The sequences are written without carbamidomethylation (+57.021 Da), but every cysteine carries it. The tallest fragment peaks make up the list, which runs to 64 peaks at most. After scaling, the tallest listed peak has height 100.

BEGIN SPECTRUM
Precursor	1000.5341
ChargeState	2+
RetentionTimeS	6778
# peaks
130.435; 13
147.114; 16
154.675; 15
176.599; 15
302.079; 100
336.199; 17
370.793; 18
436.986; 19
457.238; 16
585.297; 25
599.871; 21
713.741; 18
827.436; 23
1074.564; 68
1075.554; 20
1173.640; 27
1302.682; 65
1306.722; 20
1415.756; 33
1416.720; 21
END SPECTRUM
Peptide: LSQQQIEVSEEIQDLLK
Est. probability: 90%
Alternatives: -
Modified residues: none
Elemental formula: C86H146N22O32
Calculated mass: 1999.0474 Da
Cleavages seen: 6 of 16
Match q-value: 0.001
Order not fixed by the main ion series: L1-Q4, S9-L16
Fragment matches:
ion	m/z
y(1)	147.114
b(4)	457.238
b(5)	585.297
b(7)	827.436
y(9)	1074.564
y(10)	1173.640
y(11)	1302.682
y(12)	1415.756

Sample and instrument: The sample derives from Arabidopsis thaliana. Atlas of the proteome and phosphoproteome of 30 tissues of Arabidopsis thaliana Col-0, with protein complex profiling by size-exclusion chromatography in leaf, flower and root, and a seed protein chase experiment with cycloheximide or MG132 over 8 to 24 h. Each sample was deeply fractionated offline, so runs are fractions of samples. Experimental condition: strain: Columbia-0; genotype: wild type. Proteolytic enzyme: trypsin. Run on Q Exactive HF, fragmented with HCD.